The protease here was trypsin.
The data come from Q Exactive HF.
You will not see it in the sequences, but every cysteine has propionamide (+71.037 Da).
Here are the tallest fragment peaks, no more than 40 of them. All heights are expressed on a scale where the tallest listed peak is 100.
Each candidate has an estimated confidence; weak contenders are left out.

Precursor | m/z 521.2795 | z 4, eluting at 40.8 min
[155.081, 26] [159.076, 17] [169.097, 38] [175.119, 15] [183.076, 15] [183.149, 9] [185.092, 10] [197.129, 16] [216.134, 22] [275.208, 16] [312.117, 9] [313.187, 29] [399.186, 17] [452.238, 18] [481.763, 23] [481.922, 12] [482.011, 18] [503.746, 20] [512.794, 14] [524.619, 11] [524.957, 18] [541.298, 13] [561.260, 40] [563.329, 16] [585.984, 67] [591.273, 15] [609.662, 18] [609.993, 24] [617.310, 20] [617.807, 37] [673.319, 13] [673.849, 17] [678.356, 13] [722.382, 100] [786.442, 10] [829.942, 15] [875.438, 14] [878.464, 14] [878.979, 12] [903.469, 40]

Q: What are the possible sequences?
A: SAPAPSKPLSDKPQDFQIR
Match probability: 99%

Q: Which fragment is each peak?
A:
y12^2+ 722.382
y15^3+ 585.984
y7 903.469
internal AP 169.097
internal PSK 313.187
y16^3+ iso1 609.993
y17^4+ 481.763
internal SK 216.134
y10^2+ 617.310
y17^4+ iso1 482.011
y7^2+ 452.238
y13^3+ iso1 524.957
y16^3+ 609.662
b2 159.076
y11^2+ 673.849
y4 563.329
y14^2+ 829.942
y1 175.119
y15^2+ 878.464
y5 678.356
internal PLSDK 541.298
y12^3+ 481.922
y13^3+ 524.619
internal PS 185.092